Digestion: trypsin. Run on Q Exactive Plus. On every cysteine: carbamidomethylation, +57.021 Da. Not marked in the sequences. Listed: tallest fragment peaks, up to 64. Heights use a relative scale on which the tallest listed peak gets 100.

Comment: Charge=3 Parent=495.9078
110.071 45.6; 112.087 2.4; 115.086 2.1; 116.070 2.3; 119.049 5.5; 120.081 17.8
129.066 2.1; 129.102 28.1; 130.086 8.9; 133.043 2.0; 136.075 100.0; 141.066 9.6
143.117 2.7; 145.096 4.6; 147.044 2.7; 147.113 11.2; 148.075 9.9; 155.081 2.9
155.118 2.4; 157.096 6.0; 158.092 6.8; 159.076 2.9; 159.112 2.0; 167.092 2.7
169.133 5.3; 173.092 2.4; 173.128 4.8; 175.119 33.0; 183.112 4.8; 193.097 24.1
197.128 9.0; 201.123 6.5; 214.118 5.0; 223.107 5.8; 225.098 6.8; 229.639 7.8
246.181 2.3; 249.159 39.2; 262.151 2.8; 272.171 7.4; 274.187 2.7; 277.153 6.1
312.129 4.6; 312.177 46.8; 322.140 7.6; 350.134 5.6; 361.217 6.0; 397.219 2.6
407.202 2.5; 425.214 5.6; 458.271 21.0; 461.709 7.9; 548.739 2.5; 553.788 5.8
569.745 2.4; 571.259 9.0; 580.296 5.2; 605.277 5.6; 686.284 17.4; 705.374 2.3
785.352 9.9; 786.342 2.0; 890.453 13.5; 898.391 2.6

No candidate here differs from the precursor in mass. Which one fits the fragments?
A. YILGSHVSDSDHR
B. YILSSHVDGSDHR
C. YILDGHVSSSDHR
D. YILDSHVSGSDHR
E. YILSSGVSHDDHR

Pick B, YILSSHVDGSDHR. Totals of matched b and y ions: 5 for A, 9 for B, 5 for C, 6 for D and 6 for E.

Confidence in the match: 99%
Fragment matches:
  110.071 Imm-H
  112.087 Imm-R-NH3
  136.075 Imm-Y
  158.092 y1-NH3
  173.128 int LS-CO
  175.119 y1
  183.112 int LS-H2O
  201.123 int LS
  225.098 int SH
  249.159 a2
  277.153 b2
  312.129 int SSH
  312.177 y2
  425.214 int LSSH
  461.709 y8++
  548.739 y10++
  571.259 y5
  605.277 y11++
  686.284 y6
  785.352 y7